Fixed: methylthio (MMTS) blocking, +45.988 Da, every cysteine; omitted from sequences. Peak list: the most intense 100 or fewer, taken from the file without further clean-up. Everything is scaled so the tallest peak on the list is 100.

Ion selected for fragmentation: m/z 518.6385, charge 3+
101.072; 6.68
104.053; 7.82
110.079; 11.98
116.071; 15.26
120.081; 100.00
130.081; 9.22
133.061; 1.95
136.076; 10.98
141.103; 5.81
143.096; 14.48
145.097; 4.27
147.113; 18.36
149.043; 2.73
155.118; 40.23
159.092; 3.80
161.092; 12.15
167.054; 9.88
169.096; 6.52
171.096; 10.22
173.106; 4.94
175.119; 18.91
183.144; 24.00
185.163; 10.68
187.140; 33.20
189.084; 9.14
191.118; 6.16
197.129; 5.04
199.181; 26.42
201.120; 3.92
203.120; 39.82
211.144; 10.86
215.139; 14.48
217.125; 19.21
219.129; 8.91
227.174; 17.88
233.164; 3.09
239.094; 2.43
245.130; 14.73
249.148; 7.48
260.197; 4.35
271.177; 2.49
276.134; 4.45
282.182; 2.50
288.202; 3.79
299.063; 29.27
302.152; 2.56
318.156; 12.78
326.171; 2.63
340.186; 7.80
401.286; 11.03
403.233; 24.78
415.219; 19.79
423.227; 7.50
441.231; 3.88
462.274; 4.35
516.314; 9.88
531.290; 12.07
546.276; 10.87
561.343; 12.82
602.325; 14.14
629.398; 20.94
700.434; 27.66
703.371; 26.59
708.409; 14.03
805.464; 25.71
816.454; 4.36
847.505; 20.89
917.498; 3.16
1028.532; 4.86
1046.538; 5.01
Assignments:
- y6, 703.371
- a2, 199.181
- y1, 175.119
- b2, 227.174
- y5, 602.325
- y4, 531.290
- imm Q, 101.072
- y9, 1046.538
- y9-H2O, 1028.532
- y7, 816.454
- y2, 288.202
- y8, 917.498
- y2-NH3, 271.177
Assignment: LLAPIETLTADQIR (0.90)
Modified residues: none; Formula: C69H120N18O22; Calculated monoisotopic mass: 1552.8825 Da; Precursor error: +7.2 ppm; Intensity explained: 16%; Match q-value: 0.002; Protein match: Collagen alpha-3(VI) chain (COL6A3, P15989); Organism: Gallus gallus; Precursor neutral mass: 1552.894 Da

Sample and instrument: This one is from Gallus gallus. Experimental condition: strain: specific-pathogen-free White Leghorn; material: spleen; time: 4 days post-infection. Peptides were generated by digestion with trypsin. Instrument | Q Exactive.